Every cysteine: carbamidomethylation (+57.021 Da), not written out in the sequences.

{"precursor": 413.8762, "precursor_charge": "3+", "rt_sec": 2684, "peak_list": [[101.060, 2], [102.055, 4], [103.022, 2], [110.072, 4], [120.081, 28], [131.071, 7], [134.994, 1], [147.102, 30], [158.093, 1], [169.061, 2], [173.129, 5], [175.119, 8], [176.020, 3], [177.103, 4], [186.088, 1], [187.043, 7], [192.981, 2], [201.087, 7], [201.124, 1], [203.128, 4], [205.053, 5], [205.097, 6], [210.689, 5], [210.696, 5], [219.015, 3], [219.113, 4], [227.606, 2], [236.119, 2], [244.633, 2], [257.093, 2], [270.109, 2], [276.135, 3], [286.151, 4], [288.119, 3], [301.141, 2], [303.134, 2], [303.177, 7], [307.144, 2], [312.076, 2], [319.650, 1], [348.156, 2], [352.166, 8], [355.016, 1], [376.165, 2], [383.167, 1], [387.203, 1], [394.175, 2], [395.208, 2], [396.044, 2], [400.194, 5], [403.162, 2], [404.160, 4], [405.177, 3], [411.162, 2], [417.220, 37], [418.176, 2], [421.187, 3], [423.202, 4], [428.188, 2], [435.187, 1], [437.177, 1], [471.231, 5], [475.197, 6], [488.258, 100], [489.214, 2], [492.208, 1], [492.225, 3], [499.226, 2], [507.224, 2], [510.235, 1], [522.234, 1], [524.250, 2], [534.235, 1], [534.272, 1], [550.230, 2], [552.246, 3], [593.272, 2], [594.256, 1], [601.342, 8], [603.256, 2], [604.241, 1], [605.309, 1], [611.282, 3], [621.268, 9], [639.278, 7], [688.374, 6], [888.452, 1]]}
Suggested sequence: FGFAESIANQR - 0.99
Calculated mass: 1238.6044 Da; Precursor error: +1.9 ppm; From protein: Exosome complex component RRP45 (EXOSC9, Q06265); Organism: Homo sapiens; Residues whose order the peaks leave open: F1-G2
Explained peaks: E immonium = 102.055, F immonium = 120.081, y1-NH3 = 158.093, int. SI-CO = 173.129, y1 = 175.119, a2 = 177.103, int. AN = 186.088, int. AE = 201.087, int. SI = 201.124, b2 = 205.097, int. FA = 219.113, y4-NH3²⁺ = 236.119, y4²⁺ = 244.633, int. AES-H2O = 270.109, int. GFA = 276.135, y2-NH3 = 286.151, int. AES = 288.119, y2 = 303.177, int. FAE = 348.156, b3 = 352.166, a4 = 395.208, y3-NH3 = 400.194, int. GFAE = 405.177, y3 = 417.220, b4 = 423.202, int. FAES = 435.187, y4-NH3 = 471.231, y4 = 488.258, a5 = 524.250, b5-H2O = 534.235, b5 = 552.246, y5 = 601.342, a6 = 611.282, b6-H2O = 621.268, b6 = 639.278, y6 = 688.374, y8 = 888.452

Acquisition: Origin (species): Homo sapiens. Sample details: strain: U2OS; material: cells; extract: SUMO-modified peptides enriched; method: Q Exactive HF, fractionated; fraction: fraction 4. Proteolytic enzyme: trypsin. For these spectra the fragmentation method was HCD.